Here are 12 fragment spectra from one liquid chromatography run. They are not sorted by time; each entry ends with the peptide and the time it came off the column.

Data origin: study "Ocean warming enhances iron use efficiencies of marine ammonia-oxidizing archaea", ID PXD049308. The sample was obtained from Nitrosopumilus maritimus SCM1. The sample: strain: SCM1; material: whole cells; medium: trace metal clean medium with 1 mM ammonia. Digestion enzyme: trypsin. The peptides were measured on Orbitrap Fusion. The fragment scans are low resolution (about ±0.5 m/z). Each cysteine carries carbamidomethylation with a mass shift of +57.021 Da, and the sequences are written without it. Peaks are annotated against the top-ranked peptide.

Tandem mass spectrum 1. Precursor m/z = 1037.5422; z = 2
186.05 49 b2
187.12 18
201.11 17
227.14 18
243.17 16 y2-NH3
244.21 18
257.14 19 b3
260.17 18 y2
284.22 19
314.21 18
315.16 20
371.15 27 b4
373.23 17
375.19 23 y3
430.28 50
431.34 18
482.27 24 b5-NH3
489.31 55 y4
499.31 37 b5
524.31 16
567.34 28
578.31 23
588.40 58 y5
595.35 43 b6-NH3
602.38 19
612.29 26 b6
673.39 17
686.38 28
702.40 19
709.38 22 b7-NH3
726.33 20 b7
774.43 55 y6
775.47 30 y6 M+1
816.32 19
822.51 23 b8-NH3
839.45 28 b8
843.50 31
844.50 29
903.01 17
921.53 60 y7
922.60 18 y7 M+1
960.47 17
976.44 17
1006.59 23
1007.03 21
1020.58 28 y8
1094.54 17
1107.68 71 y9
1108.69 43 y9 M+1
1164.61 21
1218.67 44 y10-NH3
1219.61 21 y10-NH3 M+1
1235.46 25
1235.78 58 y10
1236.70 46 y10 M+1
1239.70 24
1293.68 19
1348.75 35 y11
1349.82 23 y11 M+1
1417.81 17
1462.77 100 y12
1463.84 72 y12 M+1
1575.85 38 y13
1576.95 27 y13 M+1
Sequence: ANANQINIQSVFWVNDLK
Est. probability: 99%
tR = 46.9 min

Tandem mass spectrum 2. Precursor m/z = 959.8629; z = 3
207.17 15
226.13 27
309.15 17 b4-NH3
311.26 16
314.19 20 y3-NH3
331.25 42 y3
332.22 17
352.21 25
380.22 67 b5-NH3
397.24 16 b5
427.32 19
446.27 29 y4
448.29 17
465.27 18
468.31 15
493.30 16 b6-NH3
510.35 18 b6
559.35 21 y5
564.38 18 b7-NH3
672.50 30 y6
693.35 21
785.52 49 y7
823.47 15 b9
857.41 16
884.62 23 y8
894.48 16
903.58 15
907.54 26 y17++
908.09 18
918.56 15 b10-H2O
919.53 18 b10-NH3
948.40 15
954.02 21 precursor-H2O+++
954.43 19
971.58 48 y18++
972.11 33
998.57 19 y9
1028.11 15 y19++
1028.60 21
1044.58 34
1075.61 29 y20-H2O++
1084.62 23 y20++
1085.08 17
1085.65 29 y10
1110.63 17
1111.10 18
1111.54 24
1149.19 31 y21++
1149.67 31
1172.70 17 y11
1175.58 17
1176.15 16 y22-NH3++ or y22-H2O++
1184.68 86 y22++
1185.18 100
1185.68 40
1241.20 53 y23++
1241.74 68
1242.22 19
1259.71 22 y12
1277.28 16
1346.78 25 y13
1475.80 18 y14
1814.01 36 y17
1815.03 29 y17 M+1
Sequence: NGPGAIAELIKPQIESSSSNVILIDGVR
Est. probability: 99%
tR = 44.4 min

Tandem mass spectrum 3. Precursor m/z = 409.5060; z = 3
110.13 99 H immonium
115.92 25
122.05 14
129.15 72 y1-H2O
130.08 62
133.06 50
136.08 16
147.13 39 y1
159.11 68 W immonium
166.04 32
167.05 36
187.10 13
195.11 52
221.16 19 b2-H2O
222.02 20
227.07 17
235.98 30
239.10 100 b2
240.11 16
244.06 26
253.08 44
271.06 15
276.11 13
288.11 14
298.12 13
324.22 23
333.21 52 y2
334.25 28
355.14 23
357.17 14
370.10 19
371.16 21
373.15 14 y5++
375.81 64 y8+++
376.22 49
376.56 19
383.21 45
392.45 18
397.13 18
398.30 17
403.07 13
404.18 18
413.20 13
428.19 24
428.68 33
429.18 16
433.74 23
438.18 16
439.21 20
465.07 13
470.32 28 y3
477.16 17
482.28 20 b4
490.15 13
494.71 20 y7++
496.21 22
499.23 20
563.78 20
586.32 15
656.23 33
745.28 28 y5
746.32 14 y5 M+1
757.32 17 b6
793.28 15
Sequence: THDQCDHWK
Est. probability: 99%
tR = 4.7 min

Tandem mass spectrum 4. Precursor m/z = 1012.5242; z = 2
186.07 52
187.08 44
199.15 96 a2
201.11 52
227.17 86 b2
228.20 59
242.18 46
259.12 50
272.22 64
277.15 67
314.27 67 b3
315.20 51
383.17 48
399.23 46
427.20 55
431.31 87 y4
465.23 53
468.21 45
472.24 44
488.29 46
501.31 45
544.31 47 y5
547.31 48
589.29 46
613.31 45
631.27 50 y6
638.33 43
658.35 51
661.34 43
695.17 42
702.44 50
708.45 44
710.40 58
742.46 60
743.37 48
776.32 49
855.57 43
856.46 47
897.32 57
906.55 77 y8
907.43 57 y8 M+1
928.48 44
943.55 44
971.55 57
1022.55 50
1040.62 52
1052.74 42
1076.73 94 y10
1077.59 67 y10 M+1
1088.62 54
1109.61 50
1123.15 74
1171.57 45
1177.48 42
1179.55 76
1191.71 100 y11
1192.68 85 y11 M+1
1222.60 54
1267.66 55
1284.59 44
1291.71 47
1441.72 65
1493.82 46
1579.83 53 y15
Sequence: LISMSSDVDGLFQSINAVK
Est. probability: 99%
tR = 49.4 min

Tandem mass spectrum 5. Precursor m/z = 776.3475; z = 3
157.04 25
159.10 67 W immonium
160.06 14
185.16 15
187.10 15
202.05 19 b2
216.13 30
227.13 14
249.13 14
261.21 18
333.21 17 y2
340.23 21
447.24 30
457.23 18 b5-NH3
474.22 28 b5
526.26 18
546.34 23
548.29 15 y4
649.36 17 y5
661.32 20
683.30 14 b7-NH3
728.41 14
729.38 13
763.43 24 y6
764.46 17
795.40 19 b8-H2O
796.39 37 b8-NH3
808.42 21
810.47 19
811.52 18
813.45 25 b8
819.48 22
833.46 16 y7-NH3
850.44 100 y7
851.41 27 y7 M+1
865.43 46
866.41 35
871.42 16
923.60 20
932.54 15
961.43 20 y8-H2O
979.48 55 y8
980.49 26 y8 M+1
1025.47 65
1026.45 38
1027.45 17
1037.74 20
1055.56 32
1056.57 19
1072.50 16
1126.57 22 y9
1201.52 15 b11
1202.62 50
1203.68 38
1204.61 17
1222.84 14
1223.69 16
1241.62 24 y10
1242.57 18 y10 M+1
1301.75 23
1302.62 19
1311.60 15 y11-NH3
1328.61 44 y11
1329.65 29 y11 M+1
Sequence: NSGNTPELWSDFESNTNTWK
Est. probability: 99%
tR = 41.1 min

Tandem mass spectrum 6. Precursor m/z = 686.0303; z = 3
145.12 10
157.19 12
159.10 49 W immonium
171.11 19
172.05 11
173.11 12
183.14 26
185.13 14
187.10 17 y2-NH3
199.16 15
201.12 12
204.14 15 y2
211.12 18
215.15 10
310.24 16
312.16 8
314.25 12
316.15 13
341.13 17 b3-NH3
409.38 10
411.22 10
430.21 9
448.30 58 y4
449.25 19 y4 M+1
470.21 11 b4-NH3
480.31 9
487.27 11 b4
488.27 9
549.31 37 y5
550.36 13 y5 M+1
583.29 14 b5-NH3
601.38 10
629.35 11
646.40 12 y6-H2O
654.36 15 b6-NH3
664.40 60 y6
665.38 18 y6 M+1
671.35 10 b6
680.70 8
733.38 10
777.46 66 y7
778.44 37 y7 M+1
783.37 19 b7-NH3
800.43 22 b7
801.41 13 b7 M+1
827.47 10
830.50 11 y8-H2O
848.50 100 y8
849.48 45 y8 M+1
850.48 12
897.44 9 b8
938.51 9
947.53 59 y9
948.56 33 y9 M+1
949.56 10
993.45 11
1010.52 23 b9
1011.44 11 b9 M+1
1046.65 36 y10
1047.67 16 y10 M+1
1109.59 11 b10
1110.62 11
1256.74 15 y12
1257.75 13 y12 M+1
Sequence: GNWELAEPIVVALDTPFGK
Est. probability: 99%
tR = 58.3 min

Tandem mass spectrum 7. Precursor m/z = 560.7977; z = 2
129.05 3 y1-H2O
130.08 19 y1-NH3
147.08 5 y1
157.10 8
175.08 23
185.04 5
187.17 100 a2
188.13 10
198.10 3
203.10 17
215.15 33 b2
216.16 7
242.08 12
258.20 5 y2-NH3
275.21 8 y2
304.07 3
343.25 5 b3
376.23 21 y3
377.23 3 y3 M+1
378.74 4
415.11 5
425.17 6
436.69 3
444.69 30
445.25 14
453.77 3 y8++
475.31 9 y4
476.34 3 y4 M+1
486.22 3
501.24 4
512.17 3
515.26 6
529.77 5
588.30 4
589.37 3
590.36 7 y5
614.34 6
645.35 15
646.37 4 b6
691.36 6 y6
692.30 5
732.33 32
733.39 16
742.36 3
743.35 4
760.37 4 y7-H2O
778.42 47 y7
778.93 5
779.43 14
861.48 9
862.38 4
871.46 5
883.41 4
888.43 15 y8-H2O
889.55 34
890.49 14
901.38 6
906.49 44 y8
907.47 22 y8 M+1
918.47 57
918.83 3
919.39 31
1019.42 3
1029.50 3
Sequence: TLQSTDVTQK
Est. probability: 99%
tR = 6.0 min

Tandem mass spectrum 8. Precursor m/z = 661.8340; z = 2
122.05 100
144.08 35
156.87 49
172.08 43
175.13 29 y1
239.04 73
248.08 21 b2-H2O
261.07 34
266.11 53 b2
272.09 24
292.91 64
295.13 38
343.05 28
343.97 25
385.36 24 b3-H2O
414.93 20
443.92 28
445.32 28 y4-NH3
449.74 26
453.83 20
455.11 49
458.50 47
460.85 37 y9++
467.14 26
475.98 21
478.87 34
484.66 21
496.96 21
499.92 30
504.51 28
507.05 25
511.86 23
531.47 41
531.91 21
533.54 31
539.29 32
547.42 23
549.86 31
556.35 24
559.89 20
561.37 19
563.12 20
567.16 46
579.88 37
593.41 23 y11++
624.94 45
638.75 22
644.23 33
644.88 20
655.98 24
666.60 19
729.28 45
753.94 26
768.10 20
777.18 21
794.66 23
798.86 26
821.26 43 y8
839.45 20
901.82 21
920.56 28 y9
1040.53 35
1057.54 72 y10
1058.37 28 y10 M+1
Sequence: HQHVGQSSTVSR
Est. probability: 99%
tR = 4.4 min

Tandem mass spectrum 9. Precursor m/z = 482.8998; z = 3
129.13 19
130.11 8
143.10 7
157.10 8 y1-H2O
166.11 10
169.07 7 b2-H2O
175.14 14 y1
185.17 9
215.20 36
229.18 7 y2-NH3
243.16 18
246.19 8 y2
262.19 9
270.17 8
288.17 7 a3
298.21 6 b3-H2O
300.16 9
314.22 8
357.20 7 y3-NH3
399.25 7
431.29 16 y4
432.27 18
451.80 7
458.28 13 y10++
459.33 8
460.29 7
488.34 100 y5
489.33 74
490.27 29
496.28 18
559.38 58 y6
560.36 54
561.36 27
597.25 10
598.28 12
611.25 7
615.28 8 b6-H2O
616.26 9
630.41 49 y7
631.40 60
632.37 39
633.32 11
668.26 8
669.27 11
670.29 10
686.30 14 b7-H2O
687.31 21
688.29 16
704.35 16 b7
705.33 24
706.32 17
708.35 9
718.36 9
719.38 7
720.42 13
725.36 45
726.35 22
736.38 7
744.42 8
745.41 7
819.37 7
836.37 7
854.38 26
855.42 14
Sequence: EGETDTAIAAGGQAR
Est. probability: 99%
tR = 7.3 min

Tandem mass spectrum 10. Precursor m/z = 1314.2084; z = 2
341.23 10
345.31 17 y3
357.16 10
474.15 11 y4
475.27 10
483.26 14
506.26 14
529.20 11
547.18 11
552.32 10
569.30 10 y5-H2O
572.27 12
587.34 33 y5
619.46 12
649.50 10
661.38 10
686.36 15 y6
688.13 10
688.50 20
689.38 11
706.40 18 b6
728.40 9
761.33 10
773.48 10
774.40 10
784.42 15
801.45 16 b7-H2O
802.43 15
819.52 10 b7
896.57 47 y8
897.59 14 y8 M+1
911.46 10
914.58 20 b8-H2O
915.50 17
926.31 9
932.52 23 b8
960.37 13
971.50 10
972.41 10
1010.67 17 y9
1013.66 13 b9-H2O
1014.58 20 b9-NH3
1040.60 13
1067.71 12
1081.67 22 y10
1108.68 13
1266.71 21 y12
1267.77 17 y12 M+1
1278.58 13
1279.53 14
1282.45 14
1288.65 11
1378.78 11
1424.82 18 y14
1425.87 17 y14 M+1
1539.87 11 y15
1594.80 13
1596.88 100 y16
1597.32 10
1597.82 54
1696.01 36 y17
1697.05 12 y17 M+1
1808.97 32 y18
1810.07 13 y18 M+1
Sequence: TVYDNLILVGDSAGQANPLVLEGIR
Est. probability: 99%
tR = 49.6 min

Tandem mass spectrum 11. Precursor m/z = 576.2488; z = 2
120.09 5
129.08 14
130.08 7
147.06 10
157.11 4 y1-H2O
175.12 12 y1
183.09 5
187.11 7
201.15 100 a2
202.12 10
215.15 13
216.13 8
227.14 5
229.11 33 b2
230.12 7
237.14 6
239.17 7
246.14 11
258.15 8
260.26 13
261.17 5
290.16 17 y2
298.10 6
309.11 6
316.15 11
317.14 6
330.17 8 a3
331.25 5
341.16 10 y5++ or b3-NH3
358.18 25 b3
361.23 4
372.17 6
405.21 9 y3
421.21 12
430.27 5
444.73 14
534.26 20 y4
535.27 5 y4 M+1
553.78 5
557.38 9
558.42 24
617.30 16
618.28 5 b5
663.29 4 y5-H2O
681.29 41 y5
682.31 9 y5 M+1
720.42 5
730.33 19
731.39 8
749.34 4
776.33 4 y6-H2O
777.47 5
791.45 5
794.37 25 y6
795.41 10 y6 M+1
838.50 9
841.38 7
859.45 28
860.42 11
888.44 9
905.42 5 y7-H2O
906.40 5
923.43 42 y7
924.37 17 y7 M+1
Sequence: DIEIM[+15.9949]EDDR
Est. probability: 99%
tR = 10.9 min

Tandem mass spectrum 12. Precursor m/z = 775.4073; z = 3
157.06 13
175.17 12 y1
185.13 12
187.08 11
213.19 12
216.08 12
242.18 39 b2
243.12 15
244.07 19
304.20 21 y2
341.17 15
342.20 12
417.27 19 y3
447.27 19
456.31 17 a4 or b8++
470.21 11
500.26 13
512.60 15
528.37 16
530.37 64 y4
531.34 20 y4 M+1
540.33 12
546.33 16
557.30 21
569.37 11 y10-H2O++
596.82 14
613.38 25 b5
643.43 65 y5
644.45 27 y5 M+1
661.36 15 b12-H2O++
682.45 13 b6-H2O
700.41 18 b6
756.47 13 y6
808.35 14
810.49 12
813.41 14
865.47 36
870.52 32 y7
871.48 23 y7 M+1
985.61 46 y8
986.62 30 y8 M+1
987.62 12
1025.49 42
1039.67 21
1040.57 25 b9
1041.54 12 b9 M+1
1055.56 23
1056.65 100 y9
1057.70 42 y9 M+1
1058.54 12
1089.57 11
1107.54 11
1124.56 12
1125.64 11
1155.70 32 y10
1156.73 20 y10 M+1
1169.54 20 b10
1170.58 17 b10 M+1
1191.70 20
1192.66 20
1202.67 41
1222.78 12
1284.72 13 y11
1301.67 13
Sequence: IQLEESPNEEVADNLILIER
Est. probability: 99%
tR = 42.6 min